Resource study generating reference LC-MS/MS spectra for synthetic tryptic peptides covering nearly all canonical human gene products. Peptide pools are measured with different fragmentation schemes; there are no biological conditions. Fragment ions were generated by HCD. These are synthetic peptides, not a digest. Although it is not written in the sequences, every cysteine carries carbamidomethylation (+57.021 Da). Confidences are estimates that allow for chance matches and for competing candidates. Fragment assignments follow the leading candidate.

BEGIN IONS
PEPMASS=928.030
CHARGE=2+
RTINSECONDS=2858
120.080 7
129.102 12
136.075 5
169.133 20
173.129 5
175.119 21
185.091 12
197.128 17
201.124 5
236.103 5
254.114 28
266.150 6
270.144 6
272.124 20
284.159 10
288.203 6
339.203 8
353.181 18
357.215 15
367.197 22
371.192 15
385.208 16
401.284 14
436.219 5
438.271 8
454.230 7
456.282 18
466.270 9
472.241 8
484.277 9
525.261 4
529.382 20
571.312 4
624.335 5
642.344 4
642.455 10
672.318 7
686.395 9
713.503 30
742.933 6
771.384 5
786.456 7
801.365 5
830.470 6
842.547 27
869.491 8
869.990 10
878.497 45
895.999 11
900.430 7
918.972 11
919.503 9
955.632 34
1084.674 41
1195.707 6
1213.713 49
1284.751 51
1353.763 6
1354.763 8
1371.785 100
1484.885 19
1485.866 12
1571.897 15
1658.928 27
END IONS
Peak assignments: 175.119: y1 +R, 288.203: y2 +I, 401.284: y3 +L, 529.382: y4 +K, 713.503: y6 +AI, 842.547: y7 +E, 955.632: y8 +L, 1084.674: y9 +E, 1213.713: y10 +E, 1284.751: y11 +A, 1371.785: y12 +S, 686.395: y12^2+, 742.933: y13^2+ +L, 1571.897: y14 +S, 786.456: y14^2+, 1658.928: y15 +S, 878.497: y16^2+ +P, 197.128: b2 +VP, 284.159: b3 +S, 371.192: b4 +S, 484.277: b5 +L, 571.312: b6 +S, 642.344: b7 +A, 771.384: b8 +E, 900.430: b9 +E, 1195.707: y10-H2O, 1353.763: y12-H2O, 1354.763: y12-NH3, 869.491: y16-H2O^2+, 869.990: y16-NH3^2+, 266.150: b3-H2O, 353.181: b4-H2O, 466.270: b5-H2O, 624.335: b7-H2O, 169.133: a2, 456.282: a5, 173.129: int SL-CO, 185.091: int PS, 201.124: int SL, 254.114: int PSS-H2O, 272.124: int PSS, 385.208: int PSSL, 472.241: int PSSLS
Best candidate: VPSSLSAEELEAIKLIR
Posterior probability: 0.99
PTMs: none; Share of listed intensity explained: 80%; Neutral mass: 1854.045 Da; Residues the ladder does not order: A12-I13